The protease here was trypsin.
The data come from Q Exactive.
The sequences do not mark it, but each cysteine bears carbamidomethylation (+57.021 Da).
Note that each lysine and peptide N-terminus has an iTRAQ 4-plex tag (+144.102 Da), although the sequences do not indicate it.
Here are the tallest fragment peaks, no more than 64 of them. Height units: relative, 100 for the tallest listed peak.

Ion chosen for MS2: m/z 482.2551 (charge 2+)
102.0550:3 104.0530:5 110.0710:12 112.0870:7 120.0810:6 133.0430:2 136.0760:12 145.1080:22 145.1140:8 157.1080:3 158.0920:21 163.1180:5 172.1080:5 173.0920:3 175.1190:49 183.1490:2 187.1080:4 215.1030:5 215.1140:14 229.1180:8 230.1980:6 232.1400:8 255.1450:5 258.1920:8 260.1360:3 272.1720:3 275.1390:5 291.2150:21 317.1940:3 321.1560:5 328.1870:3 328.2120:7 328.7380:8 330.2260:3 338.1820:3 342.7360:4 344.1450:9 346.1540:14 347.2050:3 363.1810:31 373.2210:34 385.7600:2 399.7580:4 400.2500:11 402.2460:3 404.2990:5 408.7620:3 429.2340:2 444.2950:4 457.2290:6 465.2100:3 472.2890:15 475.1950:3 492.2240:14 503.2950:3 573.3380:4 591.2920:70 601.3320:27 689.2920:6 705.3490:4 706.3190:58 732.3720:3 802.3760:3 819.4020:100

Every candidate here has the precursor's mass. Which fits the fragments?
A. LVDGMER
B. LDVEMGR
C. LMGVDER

B, sequence LDVEMGR. The counts of b and y ions that match are 5 for A, 11 for B and 3 for C.

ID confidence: 99%
Annotated peaks: {"102.06": "immonium E", "104.05": "immonium M", "112.09": "immonium R-NH3", "145.11": "whole tag", "157.11": "y1-H2O", "158.09": "y1-NH3", "175.12": "y1", "187.11": "internal DV-CO", "215.10": "internal DV", "215.11": "y2-NH3", "229.12": "internal VE", "230.20": "a1", "232.14": "y2", "258.19": "b1", "344.15": "internal DVE", "346.15": "y3-NH3", "363.18": "y3", "373.22": "b2", "444.30": "a3", "472.29": "b3", "475.20": "y4-NH3", "492.22": "y4", "573.34": "a4", "591.29": "y5", "601.33": "b4", "689.29": "y6-NH3", "706.32": "y6", "732.37": "b5"}